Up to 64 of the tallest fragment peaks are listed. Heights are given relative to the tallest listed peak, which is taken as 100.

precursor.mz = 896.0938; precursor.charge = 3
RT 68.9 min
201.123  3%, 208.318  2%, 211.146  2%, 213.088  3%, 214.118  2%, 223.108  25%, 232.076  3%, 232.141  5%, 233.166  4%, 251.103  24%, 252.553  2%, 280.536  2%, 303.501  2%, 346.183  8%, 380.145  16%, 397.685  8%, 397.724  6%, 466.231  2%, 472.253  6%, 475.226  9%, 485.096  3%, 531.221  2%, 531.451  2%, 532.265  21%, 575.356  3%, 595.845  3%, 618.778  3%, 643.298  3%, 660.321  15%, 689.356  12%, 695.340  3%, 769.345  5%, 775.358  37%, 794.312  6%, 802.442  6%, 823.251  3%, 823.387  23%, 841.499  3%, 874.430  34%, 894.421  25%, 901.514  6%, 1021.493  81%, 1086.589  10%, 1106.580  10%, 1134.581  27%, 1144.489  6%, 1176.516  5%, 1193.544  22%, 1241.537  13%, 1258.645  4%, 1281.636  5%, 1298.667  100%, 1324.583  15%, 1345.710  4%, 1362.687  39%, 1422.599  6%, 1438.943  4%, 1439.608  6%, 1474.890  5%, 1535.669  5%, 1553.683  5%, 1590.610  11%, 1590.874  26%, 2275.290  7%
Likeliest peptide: RSLDSTDVFILDMGNQAYQWNGR
Confidence: 0.99
Calculated mass: 2685.2605 Da
Precursor error: -0.4 ppm
Intensity explained: 52%
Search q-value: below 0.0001
Protein: Putative gelsolin (G4VIJ1)
Location: 189-211
Taxon: Schistosoma mansoni
Residues the ladder does not order: R1-D4, S5-T6, G14-Q16, Y18-Q19, G22-R23
Fragment ions:
201.123  3% "internal SL", 208.318  2% "?", 211.146  2% "?", 213.088  3% "?", 214.118  2% "?", 223.108  25% "?", 232.076  3% "?", 232.141  5% "y2", 233.166  4% "?", 251.103  24% "?", 252.553  2% "?", 280.536  2% "?", 303.501  2% "?", 346.183  8% "y3", 380.145  16% "?", 397.685  8% "?", 397.724  6% "?", 466.231  2% "?", 472.253  6% "b4", 475.226  9% "?", 485.096  3% "?", 531.221  2% "?", 531.451  2% "?", 532.265  21% "y4", 575.356  3% "?", 595.845  3% "?", 618.778  3% "?", 643.298  3% "b6-NH3", 660.321  15% "b6", 689.356  12% "?", 695.340  3% "?", 769.345  5% "?", 775.358  37% "b7", 794.312  6% "?", 802.442  6% "?", 823.251  3% "?", 823.387  23% "y6", 841.499  3% "?", 874.430  34% "b8", 894.421  25% "y7", 901.514  6% "?", 1021.493  81% "b9", 1086.589  10% "?", 1106.580  10% "a10", 1134.581  27% "b10", 1144.489  6% "?", 1176.516  5% "y10-NH3", 1193.544  22% "y10", 1241.537  13% "?", 1258.645  4% "?", 1281.636  5% "?", 1298.667  100% "?", 1324.583  15% "y11", 1345.710  4% "?", 1362.687  39% "b12", 1422.599  6% "y12-NH3", 1438.943  4% "?", 1439.608  6% "y12", 1474.890  5% "?", 1535.669  5% "y13-NH3", 1553.683  5% "?", 1590.610  11% "?", 1590.874  26% "?", 2275.290  7% "?"

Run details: Sample from Schistosoma mansoni. Sample details: material: esophageal fragment; time: adult, 45 days after mouse infection. The peptides result from digestion with trypsin.